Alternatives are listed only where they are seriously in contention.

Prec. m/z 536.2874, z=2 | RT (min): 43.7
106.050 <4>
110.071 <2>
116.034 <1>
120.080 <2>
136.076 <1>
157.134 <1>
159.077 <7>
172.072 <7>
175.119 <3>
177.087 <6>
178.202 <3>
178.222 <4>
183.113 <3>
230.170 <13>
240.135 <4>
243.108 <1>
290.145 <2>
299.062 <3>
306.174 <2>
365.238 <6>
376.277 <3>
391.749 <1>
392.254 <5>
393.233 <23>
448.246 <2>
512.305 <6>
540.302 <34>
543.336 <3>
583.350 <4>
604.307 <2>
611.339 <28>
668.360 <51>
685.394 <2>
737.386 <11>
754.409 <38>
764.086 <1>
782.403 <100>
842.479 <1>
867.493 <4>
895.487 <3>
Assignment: (tmt)-YFAGNLAS 99%
Molecular formula: C47[13C]4H75N10[15N]O14
Calculated mass: 1070.5600 Da
Share of listed intensity explained: 85%
Backbone bonds with an ion: 7 of 7
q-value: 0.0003
Precursor neutral mass: 1070.560 Da
Cleavage: one end was not made by the enzyme
Marked peaks: [(106.050, "y1"), (120.080, "imm. F"), (136.076, "imm. Y"), (159.077, "y2-H2O"), (172.072, "internal GN"), (177.087, "y2"), (230.170, "tag ion"), (243.108, "internal AGN"), (365.238, "a1"), (393.233, "b1"), (512.305, "a2"), (540.302, "b2"), (583.350, "a3"), (611.339, "b3"), (668.360, "b4"), (754.409, "a5"), (782.403, "b5"), (867.493, "a6"), (895.487, "b6")]

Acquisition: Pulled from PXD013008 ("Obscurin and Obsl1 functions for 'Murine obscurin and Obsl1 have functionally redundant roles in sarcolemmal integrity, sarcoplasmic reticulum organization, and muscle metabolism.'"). Organism of origin: Mus musculus. Recorded for this sample: run type: fraction series; material: tibialis anterior muscle. The proteins had been digested by trypsin. The instrument was LTQ Orbitrap Elite, and the fragmentation method was HCD.